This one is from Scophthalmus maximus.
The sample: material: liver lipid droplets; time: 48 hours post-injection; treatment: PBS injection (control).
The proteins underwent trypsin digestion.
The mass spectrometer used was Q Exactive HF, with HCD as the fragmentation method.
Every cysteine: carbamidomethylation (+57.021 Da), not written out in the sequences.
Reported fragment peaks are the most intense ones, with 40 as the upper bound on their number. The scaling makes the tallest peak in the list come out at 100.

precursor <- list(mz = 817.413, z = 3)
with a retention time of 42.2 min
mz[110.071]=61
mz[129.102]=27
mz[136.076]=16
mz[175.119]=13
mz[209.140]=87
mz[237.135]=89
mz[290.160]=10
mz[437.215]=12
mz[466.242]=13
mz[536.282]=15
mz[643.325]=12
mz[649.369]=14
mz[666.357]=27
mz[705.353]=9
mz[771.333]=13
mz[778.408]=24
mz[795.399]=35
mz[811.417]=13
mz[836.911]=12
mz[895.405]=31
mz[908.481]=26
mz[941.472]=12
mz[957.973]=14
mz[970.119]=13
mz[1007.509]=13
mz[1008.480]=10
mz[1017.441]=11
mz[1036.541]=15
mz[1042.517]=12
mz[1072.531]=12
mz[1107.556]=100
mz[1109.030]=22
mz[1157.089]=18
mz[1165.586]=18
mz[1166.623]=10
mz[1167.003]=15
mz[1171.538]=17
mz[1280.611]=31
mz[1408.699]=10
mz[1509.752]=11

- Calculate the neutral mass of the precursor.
  It comes to 2449.217 Da, via (m/z − 1.00728) × 3.

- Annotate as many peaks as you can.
  immonium H = 110.071 | immonium Y = 136.076 | y1+ = 175.119 | a2+ = 209.140 | b2+ = 237.135 | b3-H2O+ = 290.160 | b4+ = 437.215 | y3+ = 466.242 | b5+ = 536.282 | b11++ = 643.325 | b6+ = 649.369 | y5+ = 666.357 | b7+ = 778.408 | y6+ = 795.399 | y13++ = 836.911 | y7+ = 908.481 | b8+ = 941.472 | y15++ = 957.973 | y16++ = 1007.509 | y8+ = 1036.541 | b9+ = 1042.517 | y18++ = 1107.556 | y19++ = 1157.089 | y9+ = 1165.586 | y10+ = 1280.611 | y11+ = 1408.699 | y12+ = 1509.752

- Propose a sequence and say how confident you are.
  HVAEVLEYTKDEQLESLYQR
Estimated probability: 99%
Alternatives: none close

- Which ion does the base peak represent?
  Ion: y18++. m/z: 1107.556. Corresponds to the last 18 residues (AEVLEYTKDEQLESLYQR), charge 2+.

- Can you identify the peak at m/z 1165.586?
  It is y9+ at m/z 1165.586: the last 9 residues (EQLESLYQR), charge 1+.

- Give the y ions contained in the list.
  y1, y3, y5, y6, y7, y8, y9, y10, y11, y12, y13, y15, y16, y18 and y19.